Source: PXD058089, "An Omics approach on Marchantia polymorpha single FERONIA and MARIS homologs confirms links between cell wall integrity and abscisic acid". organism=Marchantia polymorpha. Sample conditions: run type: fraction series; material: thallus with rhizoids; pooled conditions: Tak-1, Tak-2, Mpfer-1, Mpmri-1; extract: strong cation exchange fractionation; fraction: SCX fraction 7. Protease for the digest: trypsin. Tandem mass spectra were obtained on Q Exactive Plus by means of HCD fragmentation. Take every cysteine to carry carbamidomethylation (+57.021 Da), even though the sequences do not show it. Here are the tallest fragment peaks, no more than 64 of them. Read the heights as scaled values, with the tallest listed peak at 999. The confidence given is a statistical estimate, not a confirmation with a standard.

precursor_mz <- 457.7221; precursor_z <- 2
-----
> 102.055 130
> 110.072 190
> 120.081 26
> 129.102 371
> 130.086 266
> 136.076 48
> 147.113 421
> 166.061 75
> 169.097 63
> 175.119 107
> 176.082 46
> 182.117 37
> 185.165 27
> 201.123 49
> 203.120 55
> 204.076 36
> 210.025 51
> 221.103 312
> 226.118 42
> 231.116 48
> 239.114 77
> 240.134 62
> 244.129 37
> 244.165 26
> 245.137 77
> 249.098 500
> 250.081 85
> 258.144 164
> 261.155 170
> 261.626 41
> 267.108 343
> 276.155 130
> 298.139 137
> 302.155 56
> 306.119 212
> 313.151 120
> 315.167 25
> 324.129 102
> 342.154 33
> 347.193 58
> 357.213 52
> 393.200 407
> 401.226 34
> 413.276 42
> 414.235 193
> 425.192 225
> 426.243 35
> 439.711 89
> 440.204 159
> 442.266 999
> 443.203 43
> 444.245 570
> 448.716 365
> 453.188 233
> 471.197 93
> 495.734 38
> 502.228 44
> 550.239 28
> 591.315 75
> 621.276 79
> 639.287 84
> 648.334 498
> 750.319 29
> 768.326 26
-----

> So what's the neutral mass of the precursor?
From (m/z − 1.00728) × 2 we get 913.430 Da.

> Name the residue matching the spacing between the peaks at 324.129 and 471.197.
The interval measures 147.068 and matches phenylalanine (F), residue mass 147.068.

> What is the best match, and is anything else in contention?
  EHGFPAEK (near certain, 99%)

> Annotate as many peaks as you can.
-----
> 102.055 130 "a1"
> 110.072 190 "imm H"
> 120.081 26 "imm F"
> 129.102 371 "y1-H2O"
> 130.086 266 "y1-NH3"
> 136.076 48 "n/a"
> 147.113 421 "y1"
> 166.061 75 "n/a"
> 169.097 63 "internal-PA"
> 175.119 107 "n/a"
> 176.082 46 "n/a"
> 182.117 37 "n/a"
> 185.165 27 "n/a"
> 201.123 49 "n/a"
> 203.120 55 "n/a"
> 204.076 36 "n/a"
> 210.025 51 "n/a"
> 221.103 312 "n/a"
> 226.118 42 "n/a"
> 231.116 48 "n/a"
> 239.114 77 "a2"
> 240.134 62 "n/a"
> 244.129 37 "n/a"
> 244.165 26 "n/a"
> 245.137 77 "n/a"
> 249.098 500 "b2-H2O"
> 250.081 85 "n/a"
> 258.144 164 "y2-H2O"
> 261.155 170 "n/a"
> 261.626 41 "n/a"
> 267.108 343 "b2"
> 276.155 130 "y2"
> 298.139 137 "internal-PAE"
> 302.155 56 "n/a"
> 306.119 212 "b3-H2O"
> 313.151 120 "n/a"
> 315.167 25 "n/a"
> 324.129 102 "b3"
> 342.154 33 "internal-HGF"
> 347.193 58 "y3"
> 357.213 52 "n/a"
> 393.200 407 "y7^2"
> 401.226 34 "n/a"
> 413.276 42 "n/a"
> 414.235 193 "n/a"
> 425.192 225 "n/a"
> 426.243 35 "n/a"
> 439.711 89 "n/a"
> 440.204 159 "n/a"
> 442.266 999 "n/a"
> 443.203 43 "a4"
> 444.245 570 "y4"
> 448.716 365 "prec-H2O^2"
> 453.188 233 "b4-H2O"
> 471.197 93 "b4"
> 495.734 38 "n/a"
> 502.228 44 "n/a"
> 550.239 28 "b5-H2O"
> 591.315 75 "y5"
> 621.276 79 "b6-H2O"
> 639.287 84 "b6"
> 648.334 498 "y6"
> 750.319 29 "b7-H2O"
> 768.326 26 "b7"
-----

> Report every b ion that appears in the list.
b2, b3, b4, b6 and b7.

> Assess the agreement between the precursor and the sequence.
Calculated m/z: 457.7220; error: +0.3 ppm.

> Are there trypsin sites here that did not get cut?
There are none.

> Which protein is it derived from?
5-methyltetrahydropteroyltriglutamate--homocysteine S-methyltransferase (Mp_1g04570, A0AAF6ALH6), residues 359 to 366 (shared; other genes: 1).